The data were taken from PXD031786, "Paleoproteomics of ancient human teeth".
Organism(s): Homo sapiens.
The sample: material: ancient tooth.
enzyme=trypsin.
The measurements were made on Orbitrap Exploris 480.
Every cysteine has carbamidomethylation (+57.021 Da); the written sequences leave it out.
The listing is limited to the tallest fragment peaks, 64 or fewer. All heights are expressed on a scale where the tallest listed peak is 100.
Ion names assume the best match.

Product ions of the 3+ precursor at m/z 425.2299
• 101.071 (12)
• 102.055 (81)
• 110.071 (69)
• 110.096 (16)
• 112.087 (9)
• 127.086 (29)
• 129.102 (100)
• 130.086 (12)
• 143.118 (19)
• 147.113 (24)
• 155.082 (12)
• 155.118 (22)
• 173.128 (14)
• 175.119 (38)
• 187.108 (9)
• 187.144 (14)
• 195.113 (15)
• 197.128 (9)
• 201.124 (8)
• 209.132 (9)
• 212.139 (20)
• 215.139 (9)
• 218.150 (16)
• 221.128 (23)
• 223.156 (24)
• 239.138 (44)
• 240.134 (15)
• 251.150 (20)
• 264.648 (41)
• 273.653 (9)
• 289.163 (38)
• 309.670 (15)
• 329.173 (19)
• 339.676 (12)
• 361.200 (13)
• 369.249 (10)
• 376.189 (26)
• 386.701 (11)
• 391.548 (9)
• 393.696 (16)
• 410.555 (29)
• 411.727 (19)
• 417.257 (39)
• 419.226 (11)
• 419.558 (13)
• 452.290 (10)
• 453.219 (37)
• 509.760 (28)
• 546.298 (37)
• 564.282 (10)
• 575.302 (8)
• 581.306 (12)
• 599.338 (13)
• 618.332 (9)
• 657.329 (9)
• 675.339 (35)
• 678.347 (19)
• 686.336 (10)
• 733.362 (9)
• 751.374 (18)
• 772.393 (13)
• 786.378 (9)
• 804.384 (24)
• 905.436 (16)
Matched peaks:
175.12  y1 +R
289.16  y2 +N
417.26  y3 +K
209.13  y3^2
546.30  y4 +E
273.65  y4^2
675.34  y5 +E
804.38  y6 +E
905.44  y7 +T
453.22  y7^2
509.76  y8^2 +L
369.25  b3 +[Delta:H(2)C(2)]-TKL
599.34  b5 +TE
264.65  y4-H2O^2
657.33  y5-H2O
329.17  y5-H2O^2
786.38  y6-H2O
393.70  y6-H2O^2
239.14  b2-NH3
452.29  b4-H2O
419.23  p-H2O^3
419.56  p-NH3^3
102.06  immonium E
112.09  immonium R-NH3
Peptide call: [Delta:H(2)C(2)]-TKLTEEEKNR [probable, 90%]
Modifications: an acetaldehyde adduct on the N-terminus | Monoisotopic mass: 1272.6674 Da | Precursor mass error: +0.4 ppm | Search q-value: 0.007 | Stretches of unproven order: T1-K2